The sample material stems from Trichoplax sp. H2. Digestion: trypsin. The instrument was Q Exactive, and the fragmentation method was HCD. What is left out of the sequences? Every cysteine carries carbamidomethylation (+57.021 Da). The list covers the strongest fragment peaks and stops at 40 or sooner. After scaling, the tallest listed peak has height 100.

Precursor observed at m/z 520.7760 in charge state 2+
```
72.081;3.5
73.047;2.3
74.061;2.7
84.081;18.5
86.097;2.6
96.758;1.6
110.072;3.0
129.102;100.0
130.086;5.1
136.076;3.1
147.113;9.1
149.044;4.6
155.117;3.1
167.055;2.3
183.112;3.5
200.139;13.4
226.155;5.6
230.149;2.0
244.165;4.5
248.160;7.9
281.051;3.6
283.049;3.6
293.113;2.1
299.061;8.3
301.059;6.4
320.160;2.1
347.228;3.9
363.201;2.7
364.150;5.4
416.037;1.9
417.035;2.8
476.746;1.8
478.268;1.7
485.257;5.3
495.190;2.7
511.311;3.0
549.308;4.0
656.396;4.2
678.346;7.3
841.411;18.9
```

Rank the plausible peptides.
AKYEAMVTK
Probability: 0.99
Close rivals: n/a

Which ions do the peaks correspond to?
147.113 y1, 248.160 y2, 347.228 y3, 478.268 y4, 549.308 y5, 678.346 y6, 841.411 y7, 485.257 y8++, 200.139 b2, 363.201 b3, 129.102 y1-H2O, 130.086 y1-NH3, 230.149 y2-H2O, 476.746 y8-NH3++, 183.112 b2-NH3, 364.150 YEA internal, 495.190 YEAM internal, 72.081 imm(V), 74.061 imm(T), 84.081 imm(K-NH3), 136.076 imm(Y)

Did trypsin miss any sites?
Yes; the enzyme missed 1, after K2.